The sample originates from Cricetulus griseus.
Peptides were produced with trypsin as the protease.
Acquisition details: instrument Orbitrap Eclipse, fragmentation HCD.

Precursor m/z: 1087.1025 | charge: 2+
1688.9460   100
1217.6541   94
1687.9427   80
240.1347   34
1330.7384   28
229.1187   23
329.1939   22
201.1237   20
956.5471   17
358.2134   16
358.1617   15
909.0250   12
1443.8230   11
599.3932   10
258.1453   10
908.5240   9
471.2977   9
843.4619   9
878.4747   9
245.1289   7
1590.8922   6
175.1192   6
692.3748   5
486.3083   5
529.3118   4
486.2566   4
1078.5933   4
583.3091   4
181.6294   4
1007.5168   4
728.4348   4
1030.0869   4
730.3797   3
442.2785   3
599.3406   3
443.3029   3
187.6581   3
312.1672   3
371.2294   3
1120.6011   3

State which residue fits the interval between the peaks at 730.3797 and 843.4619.
A residue mass of 113.0841, that of leucine or isoleucine (L/I), matches the observed gap of 113.0822.

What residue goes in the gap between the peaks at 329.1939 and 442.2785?
Between the peaks lies a gap of 113.0846, matching leucine or isoleucine (L/I), for which the residue mass is 113.0841.

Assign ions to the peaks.
175.1192: y1 +R, 329.1939: y3 +PG, 442.2785: y4 +I, 529.3118: y5 +S, 692.3748: y6 +Y, 878.4747: y8 +SV, 1007.5168: y9 +E, 1120.6011: y10 +I, 1217.6541: y11 +P, 1330.7384: y12 +L, 1443.8230: y13 +L, 1590.8922: y14 +F, 1687.9427: y15 +P, 908.5240: y16(2+) +K, 229.1187: b2 +DL, 358.1617: b3 +E, 486.2566: b4 +K, 583.3091: b5 +P, 730.3797: b6 +F, 843.4619: b7 +L, 956.5471: b8 +L, 312.1672: y3-17, 201.1237: a2, 1078.5933: precursor-17(2+), 240.1347: int EK-18, 245.1289: int PF, 258.1453: int EK, 358.2134: int PFL, 371.2294: int LEK, 471.2977: int PFLL, 486.3083: int KPFL, 909.0250: y16(2+) iso1, 1688.9460: y15 iso1

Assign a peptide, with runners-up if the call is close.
{"DLEKPFLLPIESVYSIPGR": "confident, 99%"}

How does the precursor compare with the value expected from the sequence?
Calculation gives m/z 1087.0988, hence an error of +3.4 ppm.

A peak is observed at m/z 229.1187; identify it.
Identity of m/z 229.1187: b2 - the first 2 residues (DL), charge 1+.